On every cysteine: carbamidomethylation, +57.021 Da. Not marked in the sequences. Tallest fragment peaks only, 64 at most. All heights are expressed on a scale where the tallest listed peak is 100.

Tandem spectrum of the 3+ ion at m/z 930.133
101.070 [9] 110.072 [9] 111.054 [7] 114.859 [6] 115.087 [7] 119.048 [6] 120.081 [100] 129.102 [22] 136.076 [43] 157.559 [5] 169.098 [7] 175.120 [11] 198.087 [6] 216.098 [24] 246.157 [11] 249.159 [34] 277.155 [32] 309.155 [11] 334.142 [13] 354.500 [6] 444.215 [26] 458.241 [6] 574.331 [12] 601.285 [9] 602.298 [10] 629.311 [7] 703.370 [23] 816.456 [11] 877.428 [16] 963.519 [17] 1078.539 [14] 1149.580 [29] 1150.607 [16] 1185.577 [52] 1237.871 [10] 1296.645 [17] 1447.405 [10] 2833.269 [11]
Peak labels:
y1: 175.120
y2: 246.157
y5: 574.331
y6: 703.370
y7: 816.456
y8: 963.519
y9: 1078.539
y10: 1149.580
y11: 1296.645
b2: 277.155
b7: 877.428
b10^2+: 602.298
b10-H2O: 1185.577
b11-NH3^2+: 629.311
a2: 249.159
FAD internal: 334.142
Q immonium: 101.070
F immonium: 120.081
Y immonium: 136.076
Potential peptides:
* YLIKEDDPQTAAFFADFLEQTVAR 0.99
Share of listed intensity explained: 69%

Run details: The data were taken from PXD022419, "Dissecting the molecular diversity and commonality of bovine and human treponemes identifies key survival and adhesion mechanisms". Recorded for this sample: material: cell pellet. The digestion used trypsin. The mass spectrometer used for acquisition was Q Exactive.